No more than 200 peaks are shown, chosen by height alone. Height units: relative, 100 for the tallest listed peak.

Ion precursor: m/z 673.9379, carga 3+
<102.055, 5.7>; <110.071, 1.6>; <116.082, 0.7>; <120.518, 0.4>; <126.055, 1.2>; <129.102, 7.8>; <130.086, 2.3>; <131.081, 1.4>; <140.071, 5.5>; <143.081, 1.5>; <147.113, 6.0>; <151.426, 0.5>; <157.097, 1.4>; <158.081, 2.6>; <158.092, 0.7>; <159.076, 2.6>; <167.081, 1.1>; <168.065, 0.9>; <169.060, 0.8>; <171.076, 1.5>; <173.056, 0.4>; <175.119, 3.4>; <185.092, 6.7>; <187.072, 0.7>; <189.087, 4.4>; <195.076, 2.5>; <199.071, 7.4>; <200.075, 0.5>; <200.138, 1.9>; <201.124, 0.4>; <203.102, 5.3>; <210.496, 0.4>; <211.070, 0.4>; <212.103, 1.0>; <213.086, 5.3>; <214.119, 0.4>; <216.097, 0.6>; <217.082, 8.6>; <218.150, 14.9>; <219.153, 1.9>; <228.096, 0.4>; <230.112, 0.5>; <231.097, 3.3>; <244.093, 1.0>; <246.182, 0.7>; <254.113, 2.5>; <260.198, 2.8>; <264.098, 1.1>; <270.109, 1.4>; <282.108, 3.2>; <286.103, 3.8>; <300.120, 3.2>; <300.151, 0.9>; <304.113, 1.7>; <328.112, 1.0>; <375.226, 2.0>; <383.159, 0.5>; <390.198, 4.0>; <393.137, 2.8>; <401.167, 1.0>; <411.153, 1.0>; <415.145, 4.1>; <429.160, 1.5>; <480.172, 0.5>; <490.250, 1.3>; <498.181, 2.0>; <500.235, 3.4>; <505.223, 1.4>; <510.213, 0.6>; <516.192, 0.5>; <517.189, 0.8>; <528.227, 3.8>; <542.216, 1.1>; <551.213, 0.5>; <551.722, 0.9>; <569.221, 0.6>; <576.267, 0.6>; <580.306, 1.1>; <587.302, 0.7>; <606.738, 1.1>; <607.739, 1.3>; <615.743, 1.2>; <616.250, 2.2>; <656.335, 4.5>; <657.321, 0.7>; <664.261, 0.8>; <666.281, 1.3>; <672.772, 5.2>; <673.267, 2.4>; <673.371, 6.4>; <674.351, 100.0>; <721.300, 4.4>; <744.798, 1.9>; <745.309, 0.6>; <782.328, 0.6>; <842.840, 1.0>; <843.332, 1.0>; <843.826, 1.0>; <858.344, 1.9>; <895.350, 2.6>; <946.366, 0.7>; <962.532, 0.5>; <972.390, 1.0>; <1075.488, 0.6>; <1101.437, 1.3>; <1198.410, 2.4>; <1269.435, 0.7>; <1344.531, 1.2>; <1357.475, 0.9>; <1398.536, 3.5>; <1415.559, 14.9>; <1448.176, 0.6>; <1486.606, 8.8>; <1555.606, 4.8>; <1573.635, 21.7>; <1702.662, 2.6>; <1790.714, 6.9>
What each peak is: y1 at 147.113, y2 at 218.150, y4 at 390.198, y5 at 505.223, y7 at 721.300, y8 at 858.344, y9 at 972.390, y10 at 1101.437, y10++ at 551.213, y11++ at 615.743, y12 at 1344.531, y13 at 1415.559, y14 at 1486.606, y15 at 1573.635, y16 at 1702.662, y17++ at 895.350, b2 at 231.097, y1-H2O at 129.102, y1-NH3 at 130.086, y2-H2O at 200.138, y2-NH3 at 201.124, y6-H2O at 616.250, y10-H2O++ at 542.216, y11-H2O++ at 606.738, y12-NH3++ at 664.261, y13-NH3 at 1398.536, y15-H2O at 1555.606, y16-H2O++ at 842.840, b2-H2O at 213.086, b3-H2O at 300.120, b4-H2O at 429.160, b5-H2O at 516.192, a1 at 102.055, a2 at 203.102, int(SA-CO) at 131.081, int(AA) at 143.081, int(SA) at 159.076, int(TS-H2O) at 171.076, int(N(+0.98)G) at 173.056, int(DA) at 187.072, int(TS) at 189.087, int(SE-H2O) at 199.071, int(SAA-H2O) at 212.103, int(NE-CO) at 216.097, int(SE) at 217.082, int(SAA) at 230.112, int(NE) at 244.093, int(SES-H2O) at 286.103, int(SES) at 304.113, imm. H at 110.071, int(SE-H2O) iso1 at 200.075, y2 iso1 at 219.153
Possible identities:
1) ETSESAANEENHSEN(+0.98)GDAK (confidence 0.99)
Modifications: deamidation on N15
Calculated monoisotopic mass: 2018.7937 Da
Error: -0.9 ppm
Bonds covered: 15 of 18
Organism: Danio rerio
Stretches of unproven order: E1-T2, S13-E14, G16-D17

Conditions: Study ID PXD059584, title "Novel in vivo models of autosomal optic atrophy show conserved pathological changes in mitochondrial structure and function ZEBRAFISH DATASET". Source species: Danio rerio. Conditions of this sample: material: larval heads. The protease here was trypsin. Spectrometer: Q Exactive. Multiply charged fragments may be listed at their singly charged m/z, since the data were charge-deconvoluted.